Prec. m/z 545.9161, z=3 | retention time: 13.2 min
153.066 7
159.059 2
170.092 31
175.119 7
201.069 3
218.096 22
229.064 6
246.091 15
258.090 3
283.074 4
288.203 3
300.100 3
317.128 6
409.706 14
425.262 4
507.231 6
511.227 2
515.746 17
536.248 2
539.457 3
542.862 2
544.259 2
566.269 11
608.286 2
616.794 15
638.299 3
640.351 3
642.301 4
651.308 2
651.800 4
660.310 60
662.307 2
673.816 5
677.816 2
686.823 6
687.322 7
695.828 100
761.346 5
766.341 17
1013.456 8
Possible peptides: {"NMASTTPDRQQAC(cam)R": "99%"}
Calculated monoisotopic mass: 1634.7253 Da; Precursor mass error: +0.7 ppm; Matched intensity: 75%; Cleavages seen: 9 of 13; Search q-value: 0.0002; Observed mass: 1634.726 Da; Order taken from the database: P7-D8, Q10-C13
Matched peaks: y1+ 175.119, a2+ 218.096, b2-NH3+ 229.064, b2+ 246.091, b3-NH3+ 300.100, b3+ 317.128, y6++ 409.706, y8-NH3++ 507.231, y8++ 515.746, y9++ 566.269, y10-NH3++ 608.286, y10++ 616.794, y11-NH3++ 651.800, y11++ 660.310, y5+ 662.307, y12-H2O++ 686.823, y12-NH3++ 687.322, y12++ 695.828, y13++ 761.346, y8-NH3+ 1013.456

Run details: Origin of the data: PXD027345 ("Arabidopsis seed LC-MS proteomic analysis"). Sample origin: Arabidopsis thaliana. Freeze-dried seeds extracted in Tris/sucrose/KCl/MgCl2 buffer with cycloheximide and chloramphenicol; chloroform/methanol precipitation; tryptic digest; Oasis HLB SPE cleanup; nanoAcquity 2-D UPLC coupled to Q Exactive HF. The sample: strain: Columbia-0; material: germinating seeds; genotype: wild type; extract: total protein, chloroform/methanol precipitation, tryptic digest. Digest: trypsin. The mass spectrometer used was Q Exactive HF, with HCD as the fragmentation method.